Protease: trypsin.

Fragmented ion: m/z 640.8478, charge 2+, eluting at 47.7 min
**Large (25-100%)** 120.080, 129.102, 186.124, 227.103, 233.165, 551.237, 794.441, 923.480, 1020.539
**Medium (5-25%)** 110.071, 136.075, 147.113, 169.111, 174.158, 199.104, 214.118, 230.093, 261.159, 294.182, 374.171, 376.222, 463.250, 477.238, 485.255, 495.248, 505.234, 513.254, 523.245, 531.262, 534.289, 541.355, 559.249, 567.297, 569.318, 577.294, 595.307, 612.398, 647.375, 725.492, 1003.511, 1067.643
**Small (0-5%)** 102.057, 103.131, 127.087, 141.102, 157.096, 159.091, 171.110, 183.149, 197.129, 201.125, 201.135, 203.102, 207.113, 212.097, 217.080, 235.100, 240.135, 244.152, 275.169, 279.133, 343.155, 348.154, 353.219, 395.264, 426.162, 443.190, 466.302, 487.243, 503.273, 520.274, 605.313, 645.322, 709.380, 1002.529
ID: FLPEFLASTQK (99%)
Molecular formula: C61H93N13O17
Calculated mass: 1279.6812 Da
Share of listed intensity explained: 54%
Cleavages seen: 9 of 10
Explained peaks: 102.06 E immonium; 120.08 F immonium; 129.10 y1-H2O; 147.11 y1; 227.10 int. PE; 233.17 a2; 261.16 b2; 275.17 y2; 374.17 int. PEF; 376.22 y3; 463.25 y4; 534.29 y5; 645.32 int. PEFLAS; 647.38 y6; 794.44 y7; 923.48 y8; 1002.53 y9-H2O; 1003.51 y9-NH3; 1020.54 y9